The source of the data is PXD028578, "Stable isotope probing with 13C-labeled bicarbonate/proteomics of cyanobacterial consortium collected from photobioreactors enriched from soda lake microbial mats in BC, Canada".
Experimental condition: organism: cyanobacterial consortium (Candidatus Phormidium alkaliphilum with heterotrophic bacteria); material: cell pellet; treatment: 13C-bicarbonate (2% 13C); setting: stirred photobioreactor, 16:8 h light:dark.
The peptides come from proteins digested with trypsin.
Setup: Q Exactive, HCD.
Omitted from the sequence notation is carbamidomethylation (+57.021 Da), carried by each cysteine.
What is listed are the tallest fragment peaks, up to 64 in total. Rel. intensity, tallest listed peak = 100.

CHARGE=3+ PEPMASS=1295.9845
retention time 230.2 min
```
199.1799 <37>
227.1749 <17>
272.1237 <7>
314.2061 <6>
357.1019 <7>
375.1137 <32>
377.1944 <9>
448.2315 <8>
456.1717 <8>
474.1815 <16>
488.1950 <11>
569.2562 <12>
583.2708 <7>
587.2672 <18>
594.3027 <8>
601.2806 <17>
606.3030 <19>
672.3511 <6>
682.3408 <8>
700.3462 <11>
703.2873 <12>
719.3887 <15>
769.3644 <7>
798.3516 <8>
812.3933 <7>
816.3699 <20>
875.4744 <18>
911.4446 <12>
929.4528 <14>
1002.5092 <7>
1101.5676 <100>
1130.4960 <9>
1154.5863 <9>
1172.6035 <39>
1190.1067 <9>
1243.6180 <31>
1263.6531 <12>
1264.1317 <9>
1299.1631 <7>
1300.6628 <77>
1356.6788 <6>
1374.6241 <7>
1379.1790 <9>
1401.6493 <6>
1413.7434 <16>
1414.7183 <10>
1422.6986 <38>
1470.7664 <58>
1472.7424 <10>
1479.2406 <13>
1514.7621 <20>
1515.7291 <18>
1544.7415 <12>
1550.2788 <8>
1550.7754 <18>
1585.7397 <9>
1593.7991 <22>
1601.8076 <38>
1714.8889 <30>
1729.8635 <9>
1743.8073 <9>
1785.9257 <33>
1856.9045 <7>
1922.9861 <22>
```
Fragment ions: [(377.1944, "y3"), (448.2315, "y4"), (606.3030, "y6"), (719.3887, "y7"), (875.4744, "y9"), (1101.5676, "y11"), (1172.6035, "y12"), (1300.6628, "y14"), (1413.7434, "y15"), (1470.7664, "y16"), (1601.8076, "y17"), (1714.8889, "y18"), (1785.9257, "y19"), (1922.9861, "y20"), (1154.5863, "y24++"), (1190.1067, "y25++"), (1263.6531, "y26++"), (1299.1631, "y27++"), (1379.1790, "y28++"), (1422.6986, "y29++"), (1479.2406, "y30++"), (1514.7621, "y31++"), (1550.2788, "y32++"), (1593.7991, "y33++"), (227.1749, "b2"), (314.2061, "b3"), (601.2806, "b6"), (700.3462, "b7"), (929.4528, "b10"), (583.2708, "b6-H2O"), (682.3408, "b7-H2O"), (769.3644, "b8-H2O"), (911.4446, "b10-H2O"), (199.1799, "a2"), (672.3511, "a7"), (272.1237, "int. GDV"), (375.1137, "int. SDGD"), (1550.7754, "y32++ iso1")]
Peptide: LISDGDVSAAISCAFAGTNIHALMGIGAAPEGVISAAAMR - 0.99
Modifications: only the fixed ones; Chemical formula: C166H273N47O54S3; Mass error: +2.4 ppm; Backbone bonds with an ion: 27 of 39; Residues the ladder does not order: D4-D6, G17-I20, G27-A28, P30-E31, G32-V33, S35-A36, A38-R40